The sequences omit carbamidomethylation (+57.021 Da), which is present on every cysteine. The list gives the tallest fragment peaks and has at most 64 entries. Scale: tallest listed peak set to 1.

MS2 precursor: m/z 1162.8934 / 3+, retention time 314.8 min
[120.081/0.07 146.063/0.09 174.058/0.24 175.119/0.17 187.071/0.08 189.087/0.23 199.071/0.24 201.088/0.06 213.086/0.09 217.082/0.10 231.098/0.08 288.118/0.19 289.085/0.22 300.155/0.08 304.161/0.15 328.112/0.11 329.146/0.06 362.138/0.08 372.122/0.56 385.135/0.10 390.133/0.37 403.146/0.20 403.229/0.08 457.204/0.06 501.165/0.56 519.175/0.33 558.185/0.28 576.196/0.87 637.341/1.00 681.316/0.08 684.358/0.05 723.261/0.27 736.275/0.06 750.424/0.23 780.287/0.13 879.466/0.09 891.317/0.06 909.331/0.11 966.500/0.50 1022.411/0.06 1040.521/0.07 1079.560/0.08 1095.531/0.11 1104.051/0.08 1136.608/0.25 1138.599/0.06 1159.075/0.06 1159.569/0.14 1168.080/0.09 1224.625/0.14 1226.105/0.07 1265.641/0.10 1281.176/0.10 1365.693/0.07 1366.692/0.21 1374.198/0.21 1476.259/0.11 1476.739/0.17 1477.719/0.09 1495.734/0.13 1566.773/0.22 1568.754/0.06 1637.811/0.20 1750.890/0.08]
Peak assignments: 175.12 -> y1 +R | 304.16 -> y2 +E | 403.23 -> y3 +V | 637.34 -> y5 +PH | 750.42 -> y6 +L | 879.47 -> y7 +E | 966.50 -> y8 +S | 1136.61 -> y10 +GI | 1265.64 -> y11 +E | 1366.69 -> y12 +T | 1495.73 -> y13 +E | 1566.77 -> y14 +A | 1637.81 -> y15 +A | 1750.89 -> y16 +L | 1104.05 -> y20++ | 1168.08 -> y21++ +Q | 1224.63 -> y22++ +L | 1374.20 -> y25++ +GEL | 1477.72 -> y13-H2O | 1095.53 -> y20-NH3++ | 1159.08 -> y21-H2O++ | 1159.57 -> y21-NH3++ | 1365.69 -> y25-NH3++ | 187.07 -> int(EG) | 189.09 -> int(DT-CO) | 199.07 -> int(DT-H2O) | 201.09 -> int(AE) | 213.09 -> int(TE-H2O) | 217.08 -> int(DT) | 231.10 -> int(TE) | 288.12 -> int(TEG) | 300.16 -> int(GEL) | 329.15 -> int(QAE) | 403.15 -> int(DTEG) | 457.20 -> int(QQAE) | 120.08 -> imm. F
Best candidate: [Carbamyl]-M[Oxidation]DTEGFGELLQQAEQLAAETEGISELPHVER (prob. 90%)
Modified residues: carbamylation on the N-terminus and oxidation on M1
Elemental formula: C147H232N40O56S
Mass error: +9.4 ppm
Matched intensity: 53%
Organism: Homo sapiens
Order not shown by the fragments: M1-F6, G7-L9, Q12-Q15, G22-I23, P27-H28

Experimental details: This one is from Homo sapiens. Sample details: material: ejaculated spermatozoa. Protease used: trypsin. Fragmentation was done with HCD.